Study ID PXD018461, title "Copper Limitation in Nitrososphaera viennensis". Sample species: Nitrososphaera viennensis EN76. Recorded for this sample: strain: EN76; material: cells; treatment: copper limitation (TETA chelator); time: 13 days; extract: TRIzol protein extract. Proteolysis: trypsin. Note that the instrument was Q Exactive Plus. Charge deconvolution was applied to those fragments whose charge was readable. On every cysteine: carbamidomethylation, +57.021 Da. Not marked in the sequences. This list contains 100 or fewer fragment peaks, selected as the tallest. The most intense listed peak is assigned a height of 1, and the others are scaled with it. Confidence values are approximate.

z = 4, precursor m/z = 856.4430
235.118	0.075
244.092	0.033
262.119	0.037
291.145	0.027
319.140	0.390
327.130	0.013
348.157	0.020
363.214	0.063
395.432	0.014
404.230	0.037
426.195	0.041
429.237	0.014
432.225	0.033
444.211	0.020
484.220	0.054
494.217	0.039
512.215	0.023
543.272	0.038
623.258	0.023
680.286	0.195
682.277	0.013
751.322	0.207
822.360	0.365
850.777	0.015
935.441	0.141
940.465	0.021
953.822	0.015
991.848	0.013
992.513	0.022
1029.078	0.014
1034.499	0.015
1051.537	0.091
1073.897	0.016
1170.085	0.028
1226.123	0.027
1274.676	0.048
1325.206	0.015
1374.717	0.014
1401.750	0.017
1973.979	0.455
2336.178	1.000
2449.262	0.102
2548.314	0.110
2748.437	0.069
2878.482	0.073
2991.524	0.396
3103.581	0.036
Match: GFNLNETVVLPHKPSRQPTICVIAAGEMGMR
Confidence in the match: near certain
Theoretical neutral mass: 3421.7421 Da; Mass error: +0.2 ppm; Matched intensity: 88%; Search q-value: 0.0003; Protein: Large ribosomal subunit protein uL1 (rpl1p, A0A060HL59); Location: 52-82; Species: Nitrososphaera viennensis; Order taken from the database: G1-N3, N5-E6, T7-V8, P11-H12, P14-C21, M28-R31
Peaks accounted for: 235.118 -> int PH, 244.092 -> int NE, 262.119 -> int FN, 291.145 -> a(3), 319.140 -> b(3), 363.214 -> int PHK, 404.230 -> a(4), 429.237 -> int ETVV, 432.225 -> b(4), 444.211 -> int NETV, 494.217 -> y(4), 623.258 -> y(5), 680.286 -> y(6), 751.322 -> y(7), 822.360 -> y(8), 935.441 -> y(9), 1034.499 -> y(10), 1051.537 -> y(19)^2, 1274.676 -> y(23)^2, 1374.717 -> y(25)^2, 1973.979 -> y(18), 2336.178 -> y(21), 2449.262 -> y(22), 2548.314 -> y(23), 2748.437 -> y(25), 2991.524 -> y(27)